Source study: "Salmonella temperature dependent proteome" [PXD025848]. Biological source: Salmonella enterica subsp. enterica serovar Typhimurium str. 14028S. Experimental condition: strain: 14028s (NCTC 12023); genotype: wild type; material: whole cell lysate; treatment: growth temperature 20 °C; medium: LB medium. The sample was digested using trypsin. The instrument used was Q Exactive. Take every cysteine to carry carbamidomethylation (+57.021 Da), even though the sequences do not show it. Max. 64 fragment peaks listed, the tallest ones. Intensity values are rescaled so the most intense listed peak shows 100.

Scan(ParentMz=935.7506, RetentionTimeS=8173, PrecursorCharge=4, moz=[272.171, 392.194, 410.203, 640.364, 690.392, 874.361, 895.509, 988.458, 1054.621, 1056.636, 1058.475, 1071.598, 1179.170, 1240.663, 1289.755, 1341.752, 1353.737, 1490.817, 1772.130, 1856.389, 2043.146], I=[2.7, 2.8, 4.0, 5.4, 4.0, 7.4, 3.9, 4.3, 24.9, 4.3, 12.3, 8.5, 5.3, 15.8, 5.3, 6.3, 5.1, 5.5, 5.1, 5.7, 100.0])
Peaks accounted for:
  272.17 y2
  874.36 b8
  1054.62 y10
  1058.48 b10
  1071.60 y21 2+
  1240.66 y12
  1341.75 y27 2+
  1353.74 y13
  1490.82 y14
  2043.15 y20
Best hit: ACLDDAVELAPGATTLVPTGLAIHIADPSLAAVMLPR
Confidence: strong
Could also be: none
Chemical formula: C165H275N43O51S2; Theoretical neutral mass: 3738.9689 Da; Explained intensity: 79%; Backbone bonds with an ion: 9 of 36; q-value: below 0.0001